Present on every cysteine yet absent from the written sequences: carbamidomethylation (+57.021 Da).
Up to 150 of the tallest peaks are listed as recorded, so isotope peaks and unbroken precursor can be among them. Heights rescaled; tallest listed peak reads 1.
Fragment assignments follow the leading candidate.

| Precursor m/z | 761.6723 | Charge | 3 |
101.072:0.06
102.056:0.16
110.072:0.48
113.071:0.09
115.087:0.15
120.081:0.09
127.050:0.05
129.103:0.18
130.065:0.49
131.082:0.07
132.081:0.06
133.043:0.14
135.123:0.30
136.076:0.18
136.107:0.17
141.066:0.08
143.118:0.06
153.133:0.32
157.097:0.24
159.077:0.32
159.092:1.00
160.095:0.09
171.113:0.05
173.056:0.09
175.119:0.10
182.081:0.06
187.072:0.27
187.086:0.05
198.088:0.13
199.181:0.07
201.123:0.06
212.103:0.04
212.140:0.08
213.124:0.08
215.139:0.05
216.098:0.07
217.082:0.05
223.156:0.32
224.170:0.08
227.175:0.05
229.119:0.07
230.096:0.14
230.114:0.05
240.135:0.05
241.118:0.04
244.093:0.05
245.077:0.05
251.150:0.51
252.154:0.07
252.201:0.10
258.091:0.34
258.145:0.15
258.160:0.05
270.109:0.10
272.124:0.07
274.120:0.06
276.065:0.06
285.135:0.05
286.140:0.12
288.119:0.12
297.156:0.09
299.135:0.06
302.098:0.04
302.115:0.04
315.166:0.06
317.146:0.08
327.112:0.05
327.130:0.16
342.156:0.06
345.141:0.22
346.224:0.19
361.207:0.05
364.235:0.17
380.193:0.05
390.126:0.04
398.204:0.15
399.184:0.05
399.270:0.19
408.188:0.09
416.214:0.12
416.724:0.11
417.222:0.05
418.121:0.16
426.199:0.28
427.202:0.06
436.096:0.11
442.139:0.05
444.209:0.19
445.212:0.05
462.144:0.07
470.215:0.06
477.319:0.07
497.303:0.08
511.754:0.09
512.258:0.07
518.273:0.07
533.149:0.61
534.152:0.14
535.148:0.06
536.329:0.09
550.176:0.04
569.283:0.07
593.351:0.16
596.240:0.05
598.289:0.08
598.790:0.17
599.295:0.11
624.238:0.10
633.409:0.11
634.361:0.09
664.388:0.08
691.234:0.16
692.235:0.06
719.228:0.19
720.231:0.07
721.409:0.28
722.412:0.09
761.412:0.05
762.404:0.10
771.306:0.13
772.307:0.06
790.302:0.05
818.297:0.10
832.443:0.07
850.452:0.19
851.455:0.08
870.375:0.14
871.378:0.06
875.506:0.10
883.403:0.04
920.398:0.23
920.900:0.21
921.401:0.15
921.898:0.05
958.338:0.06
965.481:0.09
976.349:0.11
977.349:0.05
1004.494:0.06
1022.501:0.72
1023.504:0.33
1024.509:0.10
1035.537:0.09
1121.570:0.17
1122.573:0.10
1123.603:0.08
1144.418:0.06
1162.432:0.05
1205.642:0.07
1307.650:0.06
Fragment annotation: 153.133 [y1], 252.201 [y2], 399.270 [y3], 536.329 [y4], 593.351 [y5], 664.388 [y6], 721.409 [y7], 361.207 [y7++], 850.452 [y8], 965.481 [y9], 1022.501 [y10], 511.754 [y10++], 1121.570 [y11], 1307.650 [y12], 920.398 [y16++], 157.097 [b2], 258.145 [b3], 315.166 [b4], 444.209 [b5], 976.349 [b9], 1162.432 [b10], 135.123 [y1-H2O], 136.107 [y1-NH3], 832.443 [y8-H2O], 416.724 [y8-H2O++], 1004.494 [y10-H2O], 240.135 [b3-H2O], 297.156 [b4-H2O], 426.199 [b5-H2O], 958.338 [b9-H2O], 1144.418 [b10-H2O], 129.103 [a2], 416.214 [a5], 198.088 [internal GTG-H2O], 216.098 [internal GTG], 270.109 [internal TGE-H2O], 272.124 [internal VGD], 288.119 [internal TGE], 302.098 [internal GDE], 342.156 [internal GHF], 345.141 [internal GTGE], 418.121 [internal PCC], 436.096 [internal CCD], 462.144 [internal CDW], 533.149 [internal PCCD], 719.228 [internal PCCDW], 818.297 [internal PCCDWV], 102.056 [immonium E], 110.072 [immonium H], 120.081 [immonium F], 133.043 [immonium C(cam)], 159.092 [immonium W], 160.095 [immonium W isotope], 417.222 [y8-H2O++ isotope], 427.202 [b5-H2O isotope], 445.212 [b5 isotope], 512.258 [y10++ isotope], 534.152 [internal PCCD isotope], 720.231 [internal PCCDW isotope], 722.412 [y7 isotope], 851.455 [y8 isotope], 920.900 [y16++ isotope], 921.401 [y16++ 2nd isotope], 921.898 [y16++ 3rd isotope], 977.349 [b9 isotope], 1023.504 [y10 isotope], 1024.509 [y10 2nd isotope], 1122.573 [y11 isotope]
Peptide call: VGTGEPCCDWVGDEGAGHFVK(+6.02)
ID confidence: 0.99
Other contenders: none
Monoisotopic mass: 2281.9828 Da
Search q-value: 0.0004
Taxon: Mus musculus
Order not fixed by the main ion series: V1-G2, P6-D9

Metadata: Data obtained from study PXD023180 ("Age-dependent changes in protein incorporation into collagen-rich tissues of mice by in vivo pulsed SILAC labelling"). The sample originates from Mus musculus. Experimental condition: treatment: pulsed SILAC heavy lysine diet. Digestion enzyme: trypsin. Dissociation method: HCD.